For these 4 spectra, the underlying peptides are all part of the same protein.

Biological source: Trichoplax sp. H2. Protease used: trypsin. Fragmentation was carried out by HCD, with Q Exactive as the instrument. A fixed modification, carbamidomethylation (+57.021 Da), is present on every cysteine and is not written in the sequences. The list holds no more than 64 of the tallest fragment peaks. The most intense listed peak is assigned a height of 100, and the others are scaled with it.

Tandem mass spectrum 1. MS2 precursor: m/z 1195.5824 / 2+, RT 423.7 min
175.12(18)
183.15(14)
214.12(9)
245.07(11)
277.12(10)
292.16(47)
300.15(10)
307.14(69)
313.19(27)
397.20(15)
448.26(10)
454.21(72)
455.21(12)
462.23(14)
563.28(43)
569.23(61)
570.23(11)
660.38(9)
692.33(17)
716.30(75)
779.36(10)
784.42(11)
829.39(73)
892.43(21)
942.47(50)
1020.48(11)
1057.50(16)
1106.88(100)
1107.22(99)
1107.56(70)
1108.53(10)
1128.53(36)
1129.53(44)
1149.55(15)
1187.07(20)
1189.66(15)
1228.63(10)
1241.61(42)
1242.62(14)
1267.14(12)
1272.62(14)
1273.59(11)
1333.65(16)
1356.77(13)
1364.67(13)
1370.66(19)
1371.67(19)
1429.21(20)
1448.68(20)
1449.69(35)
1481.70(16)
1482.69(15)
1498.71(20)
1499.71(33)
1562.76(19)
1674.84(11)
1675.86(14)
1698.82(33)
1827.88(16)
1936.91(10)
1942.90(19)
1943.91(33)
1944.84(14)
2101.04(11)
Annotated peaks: 307.14 [y2 +CK]; 454.21 [y3 +F]; 569.23 [y4 +D]; 716.30 [y5 +F]; 829.39 [y6 +L]; 942.47 [y7 +I]; 1057.50 [y8 +D]; 1128.53 [y9 +A]; 1241.61 [y10 +L]; 1370.66 [y11 +E]; 1498.71 [y12 +Q]; 1698.82 [y14 +SI]; 1827.88 [y15 +E]; 1942.90 [y16 +D]; 292.16 [b2 +YK]; 448.26 [b4 +GV]; 563.28 [b5 +D]; 692.33 [b6 +E]; 779.36 [b7 +S]; 892.43 [b8 +I]; 1020.48 [b9 +Q]; 1149.55 [b10 +E]; 1333.65 [b12 +LA]; 1448.68 [b13 +D]; 1674.84 [b15 +IL]; 1936.91 [b17 +FD]; 1481.70 [y12-NH3]; 1187.07 [prec-NH3^2+]; 245.07 [int(DE)]; 300.15 [int(LAD)]; 1129.53 [y9 isotope]; 1371.67 [y11 isotope]; 1499.71 [y12 isotope]; 1943.91 [y16 isotope]
ID: YKGVDESIQELADILFDFCK (0.99)

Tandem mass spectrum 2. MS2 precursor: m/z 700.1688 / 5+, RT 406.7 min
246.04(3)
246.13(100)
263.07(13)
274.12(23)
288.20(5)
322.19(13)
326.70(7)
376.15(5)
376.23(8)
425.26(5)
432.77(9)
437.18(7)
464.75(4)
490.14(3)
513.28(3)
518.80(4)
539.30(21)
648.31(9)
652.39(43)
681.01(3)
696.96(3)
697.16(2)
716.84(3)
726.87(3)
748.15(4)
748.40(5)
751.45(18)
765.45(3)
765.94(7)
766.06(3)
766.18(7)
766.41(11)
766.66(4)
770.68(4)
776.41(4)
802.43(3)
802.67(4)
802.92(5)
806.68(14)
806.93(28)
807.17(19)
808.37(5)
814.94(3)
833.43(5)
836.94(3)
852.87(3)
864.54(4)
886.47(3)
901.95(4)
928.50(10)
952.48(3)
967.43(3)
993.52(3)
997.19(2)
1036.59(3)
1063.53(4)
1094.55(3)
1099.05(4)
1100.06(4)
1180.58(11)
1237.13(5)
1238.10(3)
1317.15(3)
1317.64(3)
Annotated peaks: 288.20 [y2 +IR]; 425.26 [y3 +H]; 539.30 [y4 +N]; 652.39 [y5 +L]; 326.70 [y5^2+]; 751.45 [y6 +V]; 376.23 [y6^2+]; 864.54 [y7 +L]; 432.77 [y7^2+]; 1036.59 [y9 +GD]; 518.80 [y9^2+]; 726.87 [y13^2+]; 776.41 [y14^2+ +V]; 833.43 [y15^2+ +N]; 901.95 [y16^2+ +H]; 952.48 [y17^2+ +T]; 1100.06 [y20^2+ +PVV]; 766.06 [y21^3+ +P]; 997.19 [y27^3+]; 274.12 [b2 +CI]; 437.18 [b3 +Y]; 1317.15 [b24^2+]; 246.13 [a2]
ID: CIYAAQRPQLPPVVTHNVVDSDGDLVLNHIR (0.99)

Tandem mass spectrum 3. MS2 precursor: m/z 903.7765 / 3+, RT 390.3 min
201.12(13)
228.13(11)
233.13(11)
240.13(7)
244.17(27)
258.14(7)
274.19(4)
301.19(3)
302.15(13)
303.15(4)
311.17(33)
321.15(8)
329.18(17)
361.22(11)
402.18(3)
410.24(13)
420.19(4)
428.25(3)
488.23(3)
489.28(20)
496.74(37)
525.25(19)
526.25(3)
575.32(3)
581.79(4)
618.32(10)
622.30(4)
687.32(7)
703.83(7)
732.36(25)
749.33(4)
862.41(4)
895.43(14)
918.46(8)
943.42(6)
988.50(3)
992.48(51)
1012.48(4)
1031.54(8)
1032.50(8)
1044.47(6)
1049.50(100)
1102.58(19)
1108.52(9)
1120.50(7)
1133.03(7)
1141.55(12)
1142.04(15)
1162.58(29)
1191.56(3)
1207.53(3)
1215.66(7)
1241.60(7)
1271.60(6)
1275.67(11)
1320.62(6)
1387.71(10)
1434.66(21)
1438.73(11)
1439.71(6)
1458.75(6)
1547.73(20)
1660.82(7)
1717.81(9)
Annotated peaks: 274.19 [y2 +VR]; 361.22 [y3 +S]; 489.28 [y4 +Q]; 618.32 [y5 +E]; 732.36 [y6 +N]; 895.43 [y7 +Y]; 992.48 [y8 +P]; 496.74 [y8^2+]; 1049.50 [y9 +G]; 525.25 [y9^2+]; 1162.58 [y10 +L]; 581.79 [y10^2+]; 1275.67 [y11 +L]; 1438.73 [y12 +Y]; 1012.48 [y17^2+]; 1141.55 [y19^2+ +EE]; 1241.60 [y21^2+ +TV]; 228.13 [b3 +AGV]; 329.18 [b4 +T]; 428.25 [b5 +V]; 1108.52 [b11]; 1271.60 [b12 +Y]; 1434.66 [b13 +Y]; 1547.73 [b14 +L]; 1660.82 [b15 +L]; 488.23 [y8-NH3^2+]; 1133.03 [y19-NH3^2+]; 311.17 [b4-H2O]; 410.24 [b5-H2O]; 301.19 [a4]; 201.12 [int(VT)]; 240.13 [int(GVT-H2O)]; 258.14 [int(GVT)]
ID: AGVTVEELGDHYYLLGPYNEQSVR (0.99)

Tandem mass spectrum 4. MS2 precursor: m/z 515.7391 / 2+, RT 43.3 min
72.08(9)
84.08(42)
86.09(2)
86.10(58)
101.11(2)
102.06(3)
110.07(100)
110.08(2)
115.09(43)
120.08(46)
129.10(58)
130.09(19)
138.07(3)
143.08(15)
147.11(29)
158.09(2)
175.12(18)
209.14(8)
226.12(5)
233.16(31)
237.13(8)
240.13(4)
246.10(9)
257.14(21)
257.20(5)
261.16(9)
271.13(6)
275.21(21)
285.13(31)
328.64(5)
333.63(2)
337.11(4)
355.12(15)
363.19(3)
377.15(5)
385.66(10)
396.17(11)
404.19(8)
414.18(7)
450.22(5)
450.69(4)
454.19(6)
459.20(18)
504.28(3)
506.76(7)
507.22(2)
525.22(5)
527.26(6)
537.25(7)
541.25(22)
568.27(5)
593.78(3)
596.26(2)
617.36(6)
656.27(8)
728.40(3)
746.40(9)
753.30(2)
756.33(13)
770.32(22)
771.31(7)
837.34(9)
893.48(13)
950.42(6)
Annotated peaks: 175.12 [y1 +R]; 404.19 [y3 +ND]; 541.25 [y4 +H]; 271.13 [y4^2+]; 656.27 [y5 +D]; 328.64 [y5^2+]; 770.32 [y6 +N]; 385.66 [y6^2+]; 459.20 [y7^2+ +F]; 261.16 [b2 +LF]; 158.09 [y1-NH3]; 753.30 [y6-NH3]; 377.15 [y6-NH3^2+]; 450.69 [y7-NH3^2+]; 233.16 [a2]; 507.22 [prec-NH3^2+]; 86.10 [Imm-L/I]; 110.07 [Imm-H]; 120.08 [Imm-F]
ID: LFNDHNDR (0.99)
Likely also present: HFELGGDKK (2+, m/z 515.77): 147.11 [y1]; 275.21 [y2]; 285.13 [b2]; 414.18 [b3]; 504.28 [y5]; 527.26 [b4]; 617.36 [y6]; 746.40 [y7]; 756.33 [b7]; 893.48 [y8]

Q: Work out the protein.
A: Glycogen [starch] synthase (TRIADDRAFT_20144, B3RJN2, Trichoplax adhaerens).

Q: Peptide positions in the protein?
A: AGVTVEELGDHYYLLGPYNEQSVR (39-62), CIYAAQRPQLPPVVTHNVVDSDGDLVLNHIR (419-449), LFNDHNDR (453-460), YKGVDESIQELADILFDFCK (545-564).

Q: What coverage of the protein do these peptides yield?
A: Coverage 13% (83/637 residues).